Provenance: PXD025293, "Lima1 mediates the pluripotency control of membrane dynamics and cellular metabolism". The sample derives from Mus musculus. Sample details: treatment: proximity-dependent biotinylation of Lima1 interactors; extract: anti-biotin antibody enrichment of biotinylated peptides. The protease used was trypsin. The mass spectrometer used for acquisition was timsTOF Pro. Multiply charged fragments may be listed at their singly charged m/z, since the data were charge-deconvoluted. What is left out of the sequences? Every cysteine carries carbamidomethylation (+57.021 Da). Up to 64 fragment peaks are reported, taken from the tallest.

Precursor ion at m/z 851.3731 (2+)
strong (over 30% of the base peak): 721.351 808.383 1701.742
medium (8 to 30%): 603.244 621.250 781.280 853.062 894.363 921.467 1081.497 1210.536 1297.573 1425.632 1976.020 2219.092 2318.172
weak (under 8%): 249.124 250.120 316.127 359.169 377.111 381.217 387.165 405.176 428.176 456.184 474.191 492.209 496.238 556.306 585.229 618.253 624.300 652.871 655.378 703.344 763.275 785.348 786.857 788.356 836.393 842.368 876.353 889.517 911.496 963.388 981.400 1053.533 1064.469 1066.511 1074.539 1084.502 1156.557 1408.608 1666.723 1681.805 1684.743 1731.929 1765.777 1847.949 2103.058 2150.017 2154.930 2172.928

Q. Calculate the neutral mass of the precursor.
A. Result 1700.732 Da; calc: (m/z − 1.00728) × 2.

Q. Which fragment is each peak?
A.
- y3, 381.217
- y4, 496.238
- y5, 624.300
- y6, 721.351
- y7, 808.383
- y8, 921.467
- y9, 1081.497
- y10, 1210.536
- y11, 1297.573
- y13, 1425.632
- y14^2, 786.857
- b4, 405.176
- b5, 492.209
- b6, 621.250
- b7, 781.280
- b8, 894.363
- b9, 981.400
- y6-H2O, 703.344
- y9-NH3, 1064.469
- y13-NH3, 1408.608
- b3-H2O, 316.127
- b4-H2O, 387.165
- b6-H2O, 603.244
- b7-H2O, 763.275
- b8-H2O, 876.353
- b9-H2O, 963.388
- a2, 249.124
- precursor-H2O^2, 842.368
- precursor, 1701.742
- internal-SEC, 377.111
- internal-SPQD, 428.176

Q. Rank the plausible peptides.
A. {"EFGASECISPQDFSK": "almost certain, 99%"}

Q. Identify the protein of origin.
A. Alcohol dehydrogenase class-3 (Adh5, P28474), residues 234 to 248.

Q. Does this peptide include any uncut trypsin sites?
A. There are none.

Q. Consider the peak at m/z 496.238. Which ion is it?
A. Identity of m/z 496.238: y4 - the last 4 residues (DFSK), charge 1+.

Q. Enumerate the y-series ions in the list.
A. y3, y4, y5, y6, y7, y8, y9, y10, y11, y13 and y14.